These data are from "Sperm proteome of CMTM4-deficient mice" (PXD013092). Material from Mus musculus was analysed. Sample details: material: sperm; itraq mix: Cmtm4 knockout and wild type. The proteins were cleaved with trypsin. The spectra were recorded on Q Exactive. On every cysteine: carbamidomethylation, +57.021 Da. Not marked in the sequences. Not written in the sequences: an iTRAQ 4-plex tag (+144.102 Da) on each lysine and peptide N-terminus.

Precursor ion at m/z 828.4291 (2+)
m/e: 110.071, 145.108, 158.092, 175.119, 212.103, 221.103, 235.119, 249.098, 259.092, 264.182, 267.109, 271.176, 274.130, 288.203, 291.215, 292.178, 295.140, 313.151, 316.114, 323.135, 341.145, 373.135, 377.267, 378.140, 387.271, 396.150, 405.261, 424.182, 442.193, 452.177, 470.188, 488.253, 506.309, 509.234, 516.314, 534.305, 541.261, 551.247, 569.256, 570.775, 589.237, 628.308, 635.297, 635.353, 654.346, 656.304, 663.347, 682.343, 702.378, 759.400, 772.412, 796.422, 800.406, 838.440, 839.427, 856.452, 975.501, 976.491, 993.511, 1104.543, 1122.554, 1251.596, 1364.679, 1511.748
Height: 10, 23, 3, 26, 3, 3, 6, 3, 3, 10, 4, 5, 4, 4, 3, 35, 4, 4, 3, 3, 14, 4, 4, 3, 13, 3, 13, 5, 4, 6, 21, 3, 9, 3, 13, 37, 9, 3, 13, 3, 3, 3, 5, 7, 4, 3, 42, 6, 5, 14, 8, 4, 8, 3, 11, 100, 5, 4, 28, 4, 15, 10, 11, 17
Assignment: FLEEHPGGEEVLR [very high]
Molecular formula: C71[13C]3H114N19[15N]O23; Theoretical neutral mass: 1654.8437 Da; Error: -0.0 ppm; Matched intensity: 87%; Bond coverage: 11 of 12; Protein: Cytochrome b5 (Cyb5a, P56395); Residues: 40-52
Ions assigned: [(110.071, "imm H"), (145.108, "cleaved tag"), (158.092, "y1-NH3"), (175.119, "y1"), (212.103, "internal PGG"), (235.119, "internal HP"), (249.098, "internal EH-H2O"), (259.092, "internal EE"), (264.182, "a1"), (267.109, "internal EH"), (271.176, "y2-NH3"), (288.203, "y2"), (292.178, "b1"), (316.114, "internal GEE"), (341.145, "internal PGGE"), (373.135, "internal GGEE"), (377.267, "a2"), (378.140, "internal EEH-H2O"), (387.271, "y3"), (396.150, "internal EEH"), (405.261, "b2"), (470.188, "internal PGGEE"), (488.253, "y9-H2O^2+"), (506.309, "a3"), (509.234, "internal LEEH"), (516.314, "y4"), (534.305, "b3"), (569.256, "internal PGGEEV"), (570.775, "b9^2+"), (635.297, "b10^2+"), (635.353, "a4"), (663.347, "b4"), (702.378, "y6"), (759.400, "y7"), (772.412, "a5"), (800.406, "b5"), (838.440, "y8-H2O"), (839.427, "y8-NH3"), (856.452, "y8"), (975.501, "y9-H2O"), (976.491, "y9-NH3"), (993.511, "y9"), (1104.543, "y10-H2O"), (1122.554, "y10"), (1251.596, "y11"), (1364.679, "y12")]